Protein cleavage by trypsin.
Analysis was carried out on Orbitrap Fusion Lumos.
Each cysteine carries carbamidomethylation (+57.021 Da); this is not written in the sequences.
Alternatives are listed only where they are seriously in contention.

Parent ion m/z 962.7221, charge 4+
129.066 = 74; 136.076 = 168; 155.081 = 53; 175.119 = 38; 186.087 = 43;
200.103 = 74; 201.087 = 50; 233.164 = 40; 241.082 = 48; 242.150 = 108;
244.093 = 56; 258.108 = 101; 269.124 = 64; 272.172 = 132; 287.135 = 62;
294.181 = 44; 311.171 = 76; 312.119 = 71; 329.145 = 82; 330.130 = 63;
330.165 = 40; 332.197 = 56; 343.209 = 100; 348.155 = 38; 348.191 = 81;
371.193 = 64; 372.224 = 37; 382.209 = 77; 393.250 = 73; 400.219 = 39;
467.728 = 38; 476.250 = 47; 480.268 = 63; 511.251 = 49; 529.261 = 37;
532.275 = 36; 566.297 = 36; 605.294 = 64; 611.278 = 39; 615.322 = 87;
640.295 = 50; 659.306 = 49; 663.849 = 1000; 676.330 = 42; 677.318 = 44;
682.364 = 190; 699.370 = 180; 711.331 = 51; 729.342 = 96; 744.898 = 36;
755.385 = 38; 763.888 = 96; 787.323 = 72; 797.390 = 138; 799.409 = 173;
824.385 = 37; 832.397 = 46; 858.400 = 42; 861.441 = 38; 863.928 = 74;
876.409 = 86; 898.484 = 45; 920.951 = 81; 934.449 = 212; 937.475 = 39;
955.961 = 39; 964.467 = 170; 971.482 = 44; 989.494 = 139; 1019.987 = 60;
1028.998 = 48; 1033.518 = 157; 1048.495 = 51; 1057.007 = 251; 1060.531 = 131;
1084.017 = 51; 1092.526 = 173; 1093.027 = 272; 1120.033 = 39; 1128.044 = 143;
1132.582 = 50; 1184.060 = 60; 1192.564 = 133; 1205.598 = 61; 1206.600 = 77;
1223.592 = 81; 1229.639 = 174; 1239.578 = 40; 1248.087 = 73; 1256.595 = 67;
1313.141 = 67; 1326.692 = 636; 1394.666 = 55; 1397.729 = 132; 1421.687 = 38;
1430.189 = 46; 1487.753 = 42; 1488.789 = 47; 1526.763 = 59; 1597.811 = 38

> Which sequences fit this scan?
GAASLEEAFIAYLQEAAGQSNEAEAPPVVHDTTHAPR, high, 99%

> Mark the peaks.
175.119 y1, 272.172 y2, 343.209 y3, 480.268 y4, 682.364 y6, 797.390 y7, 934.449 y8, 467.728 y8(2+), 1033.518 y9, 1132.582 y10, 1229.639 y11, 615.322 y11(2+), 1326.692 y12, 663.849 y12(2+), 1397.729 y13, 699.370 y13(2+), 1526.763 y14, 763.888 y14(2+), 1597.811 y15, 799.409 y15(2+), 863.928 y16(2+), 920.951 y17(2+), 964.467 y18(2+), 1057.007 y20(2+), 1092.526 y21(2+), 1128.044 y22(2+), 1192.564 y23(2+), 1256.595 y24(2+), 1313.141 y25(2+), 1394.666 y26(2+), 1430.189 y27(2+), 129.066 b2, 200.103 b3, 287.135 b4, 400.219 b5, 529.261 b6, 729.342 b8, 876.409 b9, 989.494 b10, 1060.531 b11, 1223.592 b12, 955.961 y18-NH3(2+), 1019.987 y19-NH3(2+), 1048.495 y20-NH3(2+), 1084.017 y21-NH3(2+), 1184.060 y23-NH3(2+), 1248.087 y24-NH3(2+), 269.124 b4-H2O, 382.209 b5-H2O, 511.251 b6-H2O, 640.295 b7-H2O, 711.331 b8-H2O, 858.400 b9-H2O, 971.482 b10-H2O, 372.224 a5, 186.087 GQ internal, 201.087 EA internal, 242.150 LQ internal, 244.093 NE internal, 258.108 QE internal, 294.181 PPV internal, 312.119 EEA-H2O internal, 329.145 QEA internal, 330.130 EEA internal, 330.165 SLE internal, 332.197 AFI internal, 348.155 EAF internal, 348.191 IAY internal, 371.193 LQE internal, 393.250 PPVV internal, 476.250 AYLQ internal, 136.076 immonium Y, 1093.027 y21(2+) 13C

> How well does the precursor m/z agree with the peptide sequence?
The calculated m/z equals 962.7185; accordingly, the error equals +3.7 ppm.

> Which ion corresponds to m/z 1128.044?
The ion observed at m/z 1128.044 is y22(2+). It represents the last 22 residues (AAGQSNEAEAPPVVHDTTHAPR), charge 2+.